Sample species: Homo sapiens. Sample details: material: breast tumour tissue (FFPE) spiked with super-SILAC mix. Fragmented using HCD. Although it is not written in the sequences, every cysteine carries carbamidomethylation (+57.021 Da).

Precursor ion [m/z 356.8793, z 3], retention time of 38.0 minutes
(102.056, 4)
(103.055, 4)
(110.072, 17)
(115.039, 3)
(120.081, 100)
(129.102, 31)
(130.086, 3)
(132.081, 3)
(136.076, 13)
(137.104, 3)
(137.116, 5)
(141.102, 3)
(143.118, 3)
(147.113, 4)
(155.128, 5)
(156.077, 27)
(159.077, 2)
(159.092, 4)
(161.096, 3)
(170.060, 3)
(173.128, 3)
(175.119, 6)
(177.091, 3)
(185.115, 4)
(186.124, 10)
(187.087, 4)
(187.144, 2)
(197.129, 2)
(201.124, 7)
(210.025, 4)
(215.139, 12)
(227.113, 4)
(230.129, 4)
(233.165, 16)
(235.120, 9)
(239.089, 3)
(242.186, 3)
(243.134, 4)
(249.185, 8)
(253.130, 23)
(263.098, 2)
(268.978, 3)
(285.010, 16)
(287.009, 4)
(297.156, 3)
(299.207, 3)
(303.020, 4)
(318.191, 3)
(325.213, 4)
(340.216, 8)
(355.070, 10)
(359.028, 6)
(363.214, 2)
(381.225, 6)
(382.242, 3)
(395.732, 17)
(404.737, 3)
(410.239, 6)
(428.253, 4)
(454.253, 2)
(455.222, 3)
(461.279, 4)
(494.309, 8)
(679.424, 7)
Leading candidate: FLEGKIKPH
Probability: 0.99
Formula: C51H81N13O12
Theoretical neutral mass: 1067.6128 Da
Mass error: +3.1 ppm
Explained intensity: 57%
Backbone bonds with an ion: 7 of 8
Protein: Protein disulfide-isomerase (P4HB, P07237)
Species: Homo sapiens
Observed mass: 1067.616 Da
Peak assignments: 156.077 (y1 +H), 253.130 (y2 +P), 381.225 (y3 +K), 494.309 (y4 +I), 679.424 (y6 +GK), 340.216 (y6^2), 404.737 (y7^2 +E), 461.279 (y8^2 +L), 235.120 (y2-H2O), 363.214 (y3-H2O), 395.732 (y7-H2O^2), 233.165 (a2), 186.124 (int. GK), 215.139 (int. LE-CO), 242.186 (int. KI), 243.134 (int. LE), 299.207 (int. GKI), 428.253 (int. LEGK), 102.056 (immonium E), 110.072 (immonium H), 120.081 (immonium F)